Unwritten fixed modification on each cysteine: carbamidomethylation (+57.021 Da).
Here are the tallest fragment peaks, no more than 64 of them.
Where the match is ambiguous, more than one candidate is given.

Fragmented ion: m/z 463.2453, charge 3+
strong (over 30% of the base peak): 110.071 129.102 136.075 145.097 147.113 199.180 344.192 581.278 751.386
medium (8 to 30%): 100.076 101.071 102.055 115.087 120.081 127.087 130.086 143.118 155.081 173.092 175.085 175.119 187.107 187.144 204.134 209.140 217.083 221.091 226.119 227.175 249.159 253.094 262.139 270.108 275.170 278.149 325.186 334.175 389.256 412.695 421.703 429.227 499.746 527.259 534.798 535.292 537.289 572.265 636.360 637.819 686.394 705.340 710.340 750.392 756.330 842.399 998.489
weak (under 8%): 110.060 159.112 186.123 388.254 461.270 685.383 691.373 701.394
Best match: IIYGVHDEAKDK
Confidence: 99%
Monoisotopic mass: 1386.7143 Da | Share of listed intensity explained: 51% | Bond coverage: 8 of 11 | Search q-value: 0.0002
Peaks accounted for:
y(1)-H2O 129.102
a(2) 199.180
imm(Y) 136.075
y(10)++ 581.278
y(1) 147.113
imm(H) 110.071
y(1)-NH3 130.086
y(7)++ 421.703
y(7) 842.399
b(9)++ 499.746
y(2) 262.139
y(6) 705.340
b(2) 227.175
imm(E) 102.055
int YG 221.091
b(9) 998.489
y(11)++ 637.819
y(3)-NH3++ 187.107
y(7)-H2O++ 412.695
int IYG 334.175
int HD 253.094
y(4) 461.270

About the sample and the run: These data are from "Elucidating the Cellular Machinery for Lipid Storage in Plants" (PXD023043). The sample material stems from Nicotiana benthamiana. Sample details: material: leaf GFP affinity capture eluate; extract: GFP-Trap pull-down, in-gel trypsin digest. Digestion of the proteins employed trypsin. Instrument: Q Exactive.